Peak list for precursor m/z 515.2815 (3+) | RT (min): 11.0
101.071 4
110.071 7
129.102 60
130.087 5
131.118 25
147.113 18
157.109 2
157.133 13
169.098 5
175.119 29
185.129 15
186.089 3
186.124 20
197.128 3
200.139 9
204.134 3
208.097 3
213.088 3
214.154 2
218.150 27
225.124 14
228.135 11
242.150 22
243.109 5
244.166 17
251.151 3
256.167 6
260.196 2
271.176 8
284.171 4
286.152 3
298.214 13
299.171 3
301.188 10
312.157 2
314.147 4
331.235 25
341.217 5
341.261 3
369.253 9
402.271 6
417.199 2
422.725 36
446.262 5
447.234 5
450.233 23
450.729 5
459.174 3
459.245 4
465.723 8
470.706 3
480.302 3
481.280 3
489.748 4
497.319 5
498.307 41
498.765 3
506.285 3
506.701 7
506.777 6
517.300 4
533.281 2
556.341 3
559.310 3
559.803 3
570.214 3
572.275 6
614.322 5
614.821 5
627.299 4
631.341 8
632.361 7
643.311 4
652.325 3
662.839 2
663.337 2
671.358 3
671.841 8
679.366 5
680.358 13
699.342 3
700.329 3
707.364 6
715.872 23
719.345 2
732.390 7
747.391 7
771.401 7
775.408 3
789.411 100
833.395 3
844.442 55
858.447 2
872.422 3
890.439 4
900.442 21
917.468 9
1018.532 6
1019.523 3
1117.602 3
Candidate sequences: {"IANQVKDNTIYHK": "high"}
Modifications: none; Elemental formula: C68H110N20O21; Monoisotopic mass: 1542.8154 Da; Explained intensity: 24%; Bond coverage: 10 of 12; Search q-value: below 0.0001; From protein: Tryptophan 23-dioxygenase (Celly_1079, F0REV3); Protein positions: 212-224; Taxon: Cellulophaga lytica; Precursor neutral mass: 1542.823 Da; Stretches of unproven order: N8-I10
Matched peaks: Imm-Q = 101.071, Imm-H = 110.071, y(1)-H2O = 129.102, y(1)-NH3 = 130.087, y(1) = 147.113, a(2) = 157.133, b(2) = 185.129, a(3) = 271.176, y(2) = 284.171, b(3) = 299.171, y(3) = 447.234, y(9)++ = 559.310, y(10)-H2O++ = 614.322, y(10)-NH3++ = 614.821, y(11)-H2O++ = 671.358, y(11)-NH3++ = 671.841, y(11)++ = 680.358, y(12)-NH3++ = 707.364, y(12)++ = 715.872, y(6) = 775.408, y(7)-H2O = 872.422, y(7) = 890.439, y(8) = 1018.532, y(9) = 1117.602
Another precursor seems to contribute: LQGTNADIAK/2 at m/z 515.78, with y(2) = 218.150, b(2) = 242.150, y(3) = 331.235, y(4) = 446.262, y(5) = 517.300, y(6) = 631.341, b(7) = 700.329, y(7) = 732.390, y(8) = 789.411, y(9) = 917.468

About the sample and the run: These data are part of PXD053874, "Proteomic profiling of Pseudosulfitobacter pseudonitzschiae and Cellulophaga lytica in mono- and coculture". Organisms in this study: Cellulophaga lytica and Pseudosulfitobacter pseudonitzschiae. Conditions of this sample: material: cells from agar colonies; medium: RMAR agar (1.2% agar). The sample was digested using trypsin. The measurements used Orbitrap Exploris 480 as the mass spectrometer and HCD for fragmentation.